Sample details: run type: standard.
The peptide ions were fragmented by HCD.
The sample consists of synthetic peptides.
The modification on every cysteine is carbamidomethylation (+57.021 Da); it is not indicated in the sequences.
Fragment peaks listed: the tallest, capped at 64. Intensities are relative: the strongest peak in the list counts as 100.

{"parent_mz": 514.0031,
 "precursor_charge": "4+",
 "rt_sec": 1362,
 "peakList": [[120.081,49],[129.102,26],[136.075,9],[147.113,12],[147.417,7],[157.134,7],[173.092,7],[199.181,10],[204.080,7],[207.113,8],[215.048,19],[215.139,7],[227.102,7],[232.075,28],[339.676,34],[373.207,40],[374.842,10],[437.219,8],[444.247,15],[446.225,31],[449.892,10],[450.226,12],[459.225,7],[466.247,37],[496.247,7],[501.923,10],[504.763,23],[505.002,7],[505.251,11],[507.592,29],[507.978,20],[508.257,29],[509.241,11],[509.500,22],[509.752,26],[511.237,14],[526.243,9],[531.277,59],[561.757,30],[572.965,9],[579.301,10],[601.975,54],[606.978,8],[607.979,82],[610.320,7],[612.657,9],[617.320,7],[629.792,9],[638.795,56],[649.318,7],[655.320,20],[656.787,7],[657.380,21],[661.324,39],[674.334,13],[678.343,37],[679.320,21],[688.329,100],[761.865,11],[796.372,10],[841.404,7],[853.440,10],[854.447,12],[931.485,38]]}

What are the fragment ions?
- y1 +K, 147.113
- y3 +PE, 373.207
- y4 +A, 444.247
- y5 +S, 531.277
- y6 +F, 678.343
- y6^2, 339.676
- y9 +PGV, 931.485
- y9^2, 466.247
- y17^3, 607.979
- y18^3 +C, 661.324
- y18^4, 496.247
- b2 +AC, 232.075
- b9^2, 511.237
- b10^2 +T, 561.757
- b10^3, 374.842
- b12^2 +PG, 638.795
- b13^2 +V, 688.329
- b13^3, 459.225
- b14^2 +F, 761.865
- y1-H2O, 129.102
- y10-NH3^2, 508.257
- b12-H2O^2, 629.792
- b13-H2O^2, 679.320
- b15-H2O^2, 796.372
- a2, 204.080
- precursor-H2O^4, 509.500
- precursor-NH3^4, 509.752
- int PE, 227.102
- imm F, 120.081

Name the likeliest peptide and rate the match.
  ACSPRSPQHTPGVFSAPEK	99%